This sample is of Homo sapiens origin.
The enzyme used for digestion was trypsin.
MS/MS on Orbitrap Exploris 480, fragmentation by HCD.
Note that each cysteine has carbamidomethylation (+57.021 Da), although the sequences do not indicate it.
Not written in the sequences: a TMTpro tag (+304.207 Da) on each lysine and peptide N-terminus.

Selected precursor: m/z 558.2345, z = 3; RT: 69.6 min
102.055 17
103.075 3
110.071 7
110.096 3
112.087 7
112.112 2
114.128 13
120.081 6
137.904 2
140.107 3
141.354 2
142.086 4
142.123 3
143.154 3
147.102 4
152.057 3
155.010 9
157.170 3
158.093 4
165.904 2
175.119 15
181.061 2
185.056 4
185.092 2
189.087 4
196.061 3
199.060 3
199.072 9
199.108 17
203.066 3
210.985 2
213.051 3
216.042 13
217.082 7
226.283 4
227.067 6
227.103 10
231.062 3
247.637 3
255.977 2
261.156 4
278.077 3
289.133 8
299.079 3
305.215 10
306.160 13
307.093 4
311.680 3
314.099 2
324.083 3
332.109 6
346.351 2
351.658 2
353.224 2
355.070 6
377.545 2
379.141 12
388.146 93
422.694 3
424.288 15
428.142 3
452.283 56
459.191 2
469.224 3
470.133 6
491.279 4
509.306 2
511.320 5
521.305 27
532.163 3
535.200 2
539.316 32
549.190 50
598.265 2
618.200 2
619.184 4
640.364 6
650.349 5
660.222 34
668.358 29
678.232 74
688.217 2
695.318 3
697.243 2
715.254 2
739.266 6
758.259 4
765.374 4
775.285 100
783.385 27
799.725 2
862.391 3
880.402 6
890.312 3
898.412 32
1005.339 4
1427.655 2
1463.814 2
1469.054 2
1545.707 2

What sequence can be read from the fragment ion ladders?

The precursor ion at m/z 558.2345 carries charge 3+, so its neutral mass is 1671.682 Da.

We read the y series from the C-terminus, starting from water plus a proton (19.018):
y1 175.119: +156.101 = R
y2 306.160: +131.041 = M
y3 549.190: +243.030 = Y(+79.97)
y4 678.232: +129.042 = E
y5 775.285: +97.053 = P
y6 890.312: +115.027 = D
y7 1005.339: +115.027 = D
Going from the last y ion to the whole peptide (MH+): 667.35 = an unresolved gap

b series, reading in from the N-terminus, initial value a proton (1.007):
b1 452.283: +451.276 = F with the terminal +304.21
b2 539.316: +87.033 = S
b3 668.358: +129.042 = E
b4 783.385: +115.027 = D
b5 898.412: +115.027 = D

Sequence matched: FSEDDPEY[Phospho]MR (theoretical mass 1671.681 Da).

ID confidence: very strong, 99%
Ion assignments:
102.055 → E immonium
112.087 → R-NH3 immonium
120.081 → F immonium
158.093 → y1-NH3
175.119 → y1
189.087 → internal-SE-CO
199.072 → internal-SE-H2O
199.108 → internal-PE-CO
203.066 → internal-DD-CO
216.042 → Y(ph) immonium
217.082 → internal-SE
227.103 → internal-PE
231.062 → internal-DD
289.133 → y2-NH3
305.215 → whole tag
306.160 → y2
314.099 → internal-SED-H2O
332.109 → internal-SED
379.141 → y5-H2O++
388.146 → y5++
424.288 → a1
452.283 → b1
470.133 → internal-PEY[Phospho]
511.320 → a2
521.305 → b2-H2O
532.163 → y3-NH3
539.316 → b2
549.190 → y3
640.364 → a3
650.349 → b3-H2O
660.222 → y4-H2O
668.358 → b3
678.232 → y4
758.259 → y5-NH3
765.374 → b4-H2O
775.285 → y5
783.385 → b4
880.402 → b5-H2O
890.312 → y6
898.412 → b5
1005.339 → y7